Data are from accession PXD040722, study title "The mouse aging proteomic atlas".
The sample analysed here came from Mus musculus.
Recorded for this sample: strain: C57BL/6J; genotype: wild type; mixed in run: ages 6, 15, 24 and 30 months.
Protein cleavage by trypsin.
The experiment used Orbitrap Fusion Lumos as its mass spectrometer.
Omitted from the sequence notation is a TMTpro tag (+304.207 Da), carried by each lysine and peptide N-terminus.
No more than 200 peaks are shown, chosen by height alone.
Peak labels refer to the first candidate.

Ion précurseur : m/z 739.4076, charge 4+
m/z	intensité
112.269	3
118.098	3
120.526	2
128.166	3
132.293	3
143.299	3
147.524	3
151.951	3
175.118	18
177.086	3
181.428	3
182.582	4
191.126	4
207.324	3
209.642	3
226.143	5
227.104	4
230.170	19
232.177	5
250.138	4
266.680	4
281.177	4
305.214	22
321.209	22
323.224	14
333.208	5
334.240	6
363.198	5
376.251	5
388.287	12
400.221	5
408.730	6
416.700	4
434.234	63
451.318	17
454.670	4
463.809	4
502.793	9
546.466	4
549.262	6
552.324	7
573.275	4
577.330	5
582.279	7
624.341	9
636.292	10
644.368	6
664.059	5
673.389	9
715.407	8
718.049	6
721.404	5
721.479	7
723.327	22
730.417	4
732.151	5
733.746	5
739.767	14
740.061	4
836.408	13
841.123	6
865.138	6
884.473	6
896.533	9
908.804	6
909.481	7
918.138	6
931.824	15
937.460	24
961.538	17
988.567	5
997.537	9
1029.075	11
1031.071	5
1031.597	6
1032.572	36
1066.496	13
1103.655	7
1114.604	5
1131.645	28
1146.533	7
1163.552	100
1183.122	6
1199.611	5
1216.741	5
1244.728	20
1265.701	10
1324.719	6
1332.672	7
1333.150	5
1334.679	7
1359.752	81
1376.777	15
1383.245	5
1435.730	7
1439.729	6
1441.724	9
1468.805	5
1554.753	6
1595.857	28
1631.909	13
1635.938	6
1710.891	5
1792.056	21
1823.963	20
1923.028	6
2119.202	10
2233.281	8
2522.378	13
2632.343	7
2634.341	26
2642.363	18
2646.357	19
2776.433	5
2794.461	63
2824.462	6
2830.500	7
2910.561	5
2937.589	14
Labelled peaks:
175.118 y1
227.104 int PE
266.680 b2²⁺
305.214 whole tag
363.198 y3
376.251 b1
400.221 int TQAV
408.730 b5-NH3²⁺
434.234 y4
549.262 y5
573.275 y11-H2O²⁺
582.279 y11²⁺
636.292 y6
644.368 b3-NH3
673.389 b13³⁺
715.407 b4-NH3
723.327 y7
836.408 y8
841.123 b18³⁺
896.533 b11²⁺
937.460 y9
961.538 b6
997.537 y16²⁺
1032.572 b7
1066.496 y10
1114.604 b8-NH3
1131.645 b8
1146.533 y11-NH3
1163.552 y11
1244.728 b9
1359.752 b10
1595.857 y12
1710.891 y13
1792.056 b11
1823.963 y14
1923.028 y15
2119.202 b14
Top hit: AREATQAVLDKPETLSSDASTR
Confidence: 99%
Competing matches: none close
Chemical formula: C112[13C]14H214N32[15N]4O44; Theoretical neutral mass: 2953.5966 Da; Matched intensity: 50%; Bonds covered: 17 of 21; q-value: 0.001; Taxon: Mus musculus; Observed mass: 2953.601 Da